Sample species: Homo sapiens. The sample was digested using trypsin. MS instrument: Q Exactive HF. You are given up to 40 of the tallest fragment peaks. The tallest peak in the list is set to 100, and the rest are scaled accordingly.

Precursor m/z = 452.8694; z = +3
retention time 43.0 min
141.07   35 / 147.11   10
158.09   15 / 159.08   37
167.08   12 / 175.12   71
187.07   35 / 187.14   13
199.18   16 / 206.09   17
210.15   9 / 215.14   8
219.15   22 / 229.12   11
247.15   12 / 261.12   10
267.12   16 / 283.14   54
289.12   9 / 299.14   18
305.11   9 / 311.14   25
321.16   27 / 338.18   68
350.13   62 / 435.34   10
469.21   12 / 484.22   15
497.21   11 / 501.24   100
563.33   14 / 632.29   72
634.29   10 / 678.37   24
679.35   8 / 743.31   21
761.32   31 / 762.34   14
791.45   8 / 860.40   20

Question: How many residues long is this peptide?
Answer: 10 residues.

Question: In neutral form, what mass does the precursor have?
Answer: 1355.586 Da. Working: subtract the proton mass 1.00728 from the m/z, then multiply by 3.

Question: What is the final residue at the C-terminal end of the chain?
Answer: That is arginine (R).

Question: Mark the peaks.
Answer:
ion	m/z
y1 +R	175.12
y2 +Y	338.18
y3 +Y	501.24
y4 +M	632.29
y5 +E	761.32
y6 +V	860.40
b2 +GE	187.07
b3 +Y	350.13
b4 +F	497.21
y1-NH3	158.09
y2-NH3	321.16
y3-NH3	484.22
y5-H2O	743.31
a2	159.08
int FV-CO	219.15
int VE	229.12
int FV	247.15
int YF-CO	283.14
int YF	311.14

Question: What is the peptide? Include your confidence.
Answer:
1) GEYFVEMYYR	high

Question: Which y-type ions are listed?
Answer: y1, y2, y3, y4, y5 and y6.

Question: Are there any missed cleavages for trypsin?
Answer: No, none.

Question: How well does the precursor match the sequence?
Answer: Referenced to the computed m/z of 452.8692, the error is +0.5 ppm.